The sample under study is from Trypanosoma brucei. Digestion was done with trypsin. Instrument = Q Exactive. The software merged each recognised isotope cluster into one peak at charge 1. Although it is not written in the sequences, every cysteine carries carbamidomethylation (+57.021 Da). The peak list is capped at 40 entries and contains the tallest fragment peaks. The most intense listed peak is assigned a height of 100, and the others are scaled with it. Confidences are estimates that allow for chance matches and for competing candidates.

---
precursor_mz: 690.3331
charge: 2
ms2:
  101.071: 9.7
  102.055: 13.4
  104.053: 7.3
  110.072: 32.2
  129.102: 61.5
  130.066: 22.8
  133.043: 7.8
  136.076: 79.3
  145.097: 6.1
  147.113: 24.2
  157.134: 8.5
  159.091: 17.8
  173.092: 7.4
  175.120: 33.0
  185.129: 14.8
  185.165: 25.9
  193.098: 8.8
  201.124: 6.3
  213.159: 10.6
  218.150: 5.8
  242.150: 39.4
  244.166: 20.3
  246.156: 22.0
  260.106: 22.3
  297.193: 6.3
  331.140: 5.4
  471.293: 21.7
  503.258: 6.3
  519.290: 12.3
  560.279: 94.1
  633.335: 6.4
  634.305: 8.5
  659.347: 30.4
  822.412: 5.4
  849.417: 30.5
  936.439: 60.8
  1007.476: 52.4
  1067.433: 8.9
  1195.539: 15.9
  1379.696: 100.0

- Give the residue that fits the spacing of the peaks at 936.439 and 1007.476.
  Between the peaks lies a gap of 71.037, matching alanine (A), for which the residue mass is 71.037.

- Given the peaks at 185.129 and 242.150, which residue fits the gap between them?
  The match is glycine (G): gap 57.021, residue mass 57.021.

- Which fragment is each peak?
  y_10+ = 936.439, y_11+ = 1007.476, b_3+ = 242.150, y_1+ = 175.120, y_9+ = 849.417, int. AGM = 260.106, y_13+ = 1195.539, b_2+ = 185.129, y_5+ = 519.290, a_2+ = 157.134, immonium M = 104.053

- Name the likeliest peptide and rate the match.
  IAGMASGSADSLSGR
Confidence: 99%

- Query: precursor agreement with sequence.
  Against the calculated m/z of 690.3328, the error is +0.4 ppm.